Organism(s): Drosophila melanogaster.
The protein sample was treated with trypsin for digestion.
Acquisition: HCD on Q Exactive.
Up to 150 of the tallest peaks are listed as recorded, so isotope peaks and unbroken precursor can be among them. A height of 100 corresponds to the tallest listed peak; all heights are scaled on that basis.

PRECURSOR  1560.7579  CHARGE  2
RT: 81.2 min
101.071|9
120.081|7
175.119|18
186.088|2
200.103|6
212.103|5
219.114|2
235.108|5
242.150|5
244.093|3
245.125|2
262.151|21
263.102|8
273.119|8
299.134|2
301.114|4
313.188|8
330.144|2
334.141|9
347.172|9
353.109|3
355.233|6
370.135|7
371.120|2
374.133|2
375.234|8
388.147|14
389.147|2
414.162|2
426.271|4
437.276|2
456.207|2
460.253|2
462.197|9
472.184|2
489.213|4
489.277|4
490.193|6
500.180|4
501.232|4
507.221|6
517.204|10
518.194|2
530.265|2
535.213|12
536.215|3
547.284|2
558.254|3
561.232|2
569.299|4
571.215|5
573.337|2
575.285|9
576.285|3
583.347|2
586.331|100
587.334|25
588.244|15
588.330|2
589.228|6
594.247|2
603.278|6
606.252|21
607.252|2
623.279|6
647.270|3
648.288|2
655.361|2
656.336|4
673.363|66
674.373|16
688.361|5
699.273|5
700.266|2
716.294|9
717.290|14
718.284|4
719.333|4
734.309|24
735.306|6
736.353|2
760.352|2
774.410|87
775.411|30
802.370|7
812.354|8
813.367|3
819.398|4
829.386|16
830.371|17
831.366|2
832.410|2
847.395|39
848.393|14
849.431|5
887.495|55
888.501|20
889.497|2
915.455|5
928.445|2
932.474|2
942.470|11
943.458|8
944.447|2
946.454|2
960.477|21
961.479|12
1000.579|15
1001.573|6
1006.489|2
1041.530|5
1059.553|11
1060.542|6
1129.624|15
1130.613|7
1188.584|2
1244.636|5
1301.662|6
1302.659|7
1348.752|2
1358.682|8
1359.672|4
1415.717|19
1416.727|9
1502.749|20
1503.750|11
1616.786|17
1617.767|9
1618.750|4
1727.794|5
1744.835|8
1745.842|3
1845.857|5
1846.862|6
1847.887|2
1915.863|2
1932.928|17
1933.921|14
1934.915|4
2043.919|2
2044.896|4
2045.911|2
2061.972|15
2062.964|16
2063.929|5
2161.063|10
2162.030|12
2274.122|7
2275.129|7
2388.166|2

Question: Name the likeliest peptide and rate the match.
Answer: SGQDFAQLLVESTQNSGGGDEIITSPNLSR
Confidence: near certain, 99%
Other contenders: none in contention

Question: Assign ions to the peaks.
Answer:
ion	m/z
y1	175.119
y2	262.151
y3	375.234
y4	489.277
y5	586.331
y6	673.363
y7	774.410
y8	887.495
y9	1000.579
y10	1129.624
y11	1244.636
y12	1301.662
y13	1358.682
y14	1415.717
y15	1502.749
y16	1616.786
y17	1744.835
y19	1932.928
y20	2061.972
y22	2274.122
b3	273.119
b4	388.147
b5	535.213
b6	606.252
b7	734.309
b8	847.395
b9	960.477
b10	1059.553
b11	1188.584
y5-NH3	569.299
y6-NH3	656.336
b4-H2O	370.135
b4-NH3	371.120
b5-H2O	517.204
b5-NH3	518.194
b6-H2O	588.244
b6-NH3	589.228
b7-H2O	716.294
b7-NH3	717.290
b8-H2O	829.386
b8-NH3	830.371
b9-H2O	942.470
b9-NH3	943.458
b10-H2O	1041.530
a3	245.125
a5	507.221
a8	819.398
int(GQ)	186.088
int(AQ)	200.103
int(PN)	212.103
int(FA)	219.114
int(DF-CO)	235.108
int(QL)	242.150
int(QD)	244.093
int(DF)	263.102
int(SPN)	299.134
int(GQD)	301.114
int(AQL)	313.188
int(DFA)	334.141
int(FAQ)	347.172
int(QLL)	355.233
int(AQLL)	426.271
int(FAQL)	460.253
int(QDFA)	462.197
Imm-Q	101.071
Imm-F	120.081
b4 iso1	389.147
b5 iso1	536.215
y5 iso1	587.334
b6 iso1	607.252
b7 iso1	735.306
y7 iso1	775.411
b8 iso1	848.393
y8 iso1	888.501
y8 iso2	889.497
b9 iso1	961.479
y12 iso1	1302.659
y14 iso1	1416.727
y15 iso1	1503.750
y17 iso1	1745.842
y19 iso1	1933.921
y19 iso2	1934.915
y20 iso1	2062.964
y22 iso1	2275.129

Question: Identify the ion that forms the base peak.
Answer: m/z 586.331 is identified as y5, representing the last 5 residues (PNLSR), charge 1+.